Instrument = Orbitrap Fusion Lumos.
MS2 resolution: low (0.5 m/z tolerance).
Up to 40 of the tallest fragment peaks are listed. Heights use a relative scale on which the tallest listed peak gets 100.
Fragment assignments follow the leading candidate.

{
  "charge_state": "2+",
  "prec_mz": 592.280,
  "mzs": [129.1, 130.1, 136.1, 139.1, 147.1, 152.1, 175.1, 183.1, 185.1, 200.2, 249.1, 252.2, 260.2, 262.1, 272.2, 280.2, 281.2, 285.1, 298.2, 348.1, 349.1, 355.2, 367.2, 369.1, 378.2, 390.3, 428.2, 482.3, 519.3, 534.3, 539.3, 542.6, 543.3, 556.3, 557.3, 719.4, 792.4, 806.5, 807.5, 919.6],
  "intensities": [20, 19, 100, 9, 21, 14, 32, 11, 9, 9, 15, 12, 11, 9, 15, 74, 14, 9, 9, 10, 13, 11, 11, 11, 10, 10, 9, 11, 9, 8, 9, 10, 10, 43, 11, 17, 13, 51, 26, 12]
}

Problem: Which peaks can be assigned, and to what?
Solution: {"y1": 175.1, "y5": 556.3, "y6": 719.4, "y7": 806.5, "y8": 919.6, "b3": 378.2, "b3-H3PO4": 280.2, "b4-H3PO4": 367.2, "prec-H3PO4++": 543.3, "Imm-Y": 136.1, "y5 13C": 557.3, "y7 13C": 807.5}

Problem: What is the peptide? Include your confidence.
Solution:
  S(+79.97)PLSYPAVNR, 99%

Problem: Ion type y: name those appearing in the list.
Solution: y1, y5, y6, y7 and y8.